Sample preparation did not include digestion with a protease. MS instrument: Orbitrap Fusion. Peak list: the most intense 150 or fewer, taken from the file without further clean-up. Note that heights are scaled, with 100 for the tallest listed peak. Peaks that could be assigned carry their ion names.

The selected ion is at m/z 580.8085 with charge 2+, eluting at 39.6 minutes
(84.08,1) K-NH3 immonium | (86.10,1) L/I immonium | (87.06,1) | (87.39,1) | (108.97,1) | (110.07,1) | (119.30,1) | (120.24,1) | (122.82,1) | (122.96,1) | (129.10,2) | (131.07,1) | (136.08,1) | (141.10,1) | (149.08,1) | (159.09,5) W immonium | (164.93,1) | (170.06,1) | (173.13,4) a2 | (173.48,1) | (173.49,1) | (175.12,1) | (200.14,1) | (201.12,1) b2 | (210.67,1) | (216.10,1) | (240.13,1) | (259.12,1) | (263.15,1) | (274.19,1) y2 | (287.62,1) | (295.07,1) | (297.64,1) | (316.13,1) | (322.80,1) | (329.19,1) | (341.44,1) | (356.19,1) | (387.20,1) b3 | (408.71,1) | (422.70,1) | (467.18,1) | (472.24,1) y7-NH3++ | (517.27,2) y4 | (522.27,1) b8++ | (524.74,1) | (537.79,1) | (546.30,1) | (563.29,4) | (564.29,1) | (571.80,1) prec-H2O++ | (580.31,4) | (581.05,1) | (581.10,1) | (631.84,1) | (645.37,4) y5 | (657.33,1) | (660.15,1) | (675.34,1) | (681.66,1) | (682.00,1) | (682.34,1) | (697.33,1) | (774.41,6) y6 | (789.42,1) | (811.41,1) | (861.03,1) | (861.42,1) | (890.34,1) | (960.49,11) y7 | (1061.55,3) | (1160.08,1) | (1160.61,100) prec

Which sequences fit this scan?
SLWEKQDRV
Confidence in the match: 99%

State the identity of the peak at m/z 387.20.
m/z 387.20 is assigned as b3, that is, the first 3 residues (SLW), charge 1+.

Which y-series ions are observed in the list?
y2, y4, y5, y6 and y7.

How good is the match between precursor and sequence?
We calculate m/z 580.8066, so the error is +3.3 ppm.

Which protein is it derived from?
Focadhesin (FOCAD, Q5VW36), residues 549 to 557.